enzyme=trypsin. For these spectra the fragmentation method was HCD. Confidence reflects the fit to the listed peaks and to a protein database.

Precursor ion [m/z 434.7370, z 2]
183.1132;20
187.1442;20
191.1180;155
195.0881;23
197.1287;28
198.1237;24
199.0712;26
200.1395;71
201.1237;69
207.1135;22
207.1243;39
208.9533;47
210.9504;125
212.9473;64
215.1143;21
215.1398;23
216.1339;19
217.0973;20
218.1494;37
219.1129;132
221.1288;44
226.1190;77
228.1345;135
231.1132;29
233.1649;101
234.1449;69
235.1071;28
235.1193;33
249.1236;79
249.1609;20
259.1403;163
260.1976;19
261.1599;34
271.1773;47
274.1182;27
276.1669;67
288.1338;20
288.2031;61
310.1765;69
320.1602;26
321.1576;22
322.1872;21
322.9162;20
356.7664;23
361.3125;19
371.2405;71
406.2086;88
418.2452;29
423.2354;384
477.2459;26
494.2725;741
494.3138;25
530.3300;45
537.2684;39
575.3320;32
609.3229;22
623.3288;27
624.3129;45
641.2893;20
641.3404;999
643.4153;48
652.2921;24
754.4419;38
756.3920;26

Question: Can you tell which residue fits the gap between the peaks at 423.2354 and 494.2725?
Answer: For a gap of 71.0371, the match is alanine (A), with residue mass 71.0371.

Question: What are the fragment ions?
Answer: y2 276.1669, y3 423.2354, y4 494.2725, y5 641.3404, b3 228.1345, y2-NH3 259.1403, y3-NH3 406.2086, y4-NH3 477.2459, y5-H2O 623.3288, y5-NH3 624.3129, a3 200.1395, FA-CO internal 191.1180, FA internal 219.1129, FT-CO internal 221.1288, FT-H2O internal 231.1132, IF-CO internal 233.1649, FT internal 249.1236, IF internal 261.1599, AFT internal 320.1602

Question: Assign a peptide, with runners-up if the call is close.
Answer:
  GGIFAFTR | 99%

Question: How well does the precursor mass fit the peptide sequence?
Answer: The m/z should be 434.7374 in theory, so the error is -1.0 ppm.

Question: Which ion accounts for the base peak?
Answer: The ion observed at m/z 641.3404 is y5. It represents the last 5 residues (FAFTR), charge 1+.

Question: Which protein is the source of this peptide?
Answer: 7-alpha-hydroxysteroid dehydrogenase (hdhA, Q8KDX4), residues 160 to 167.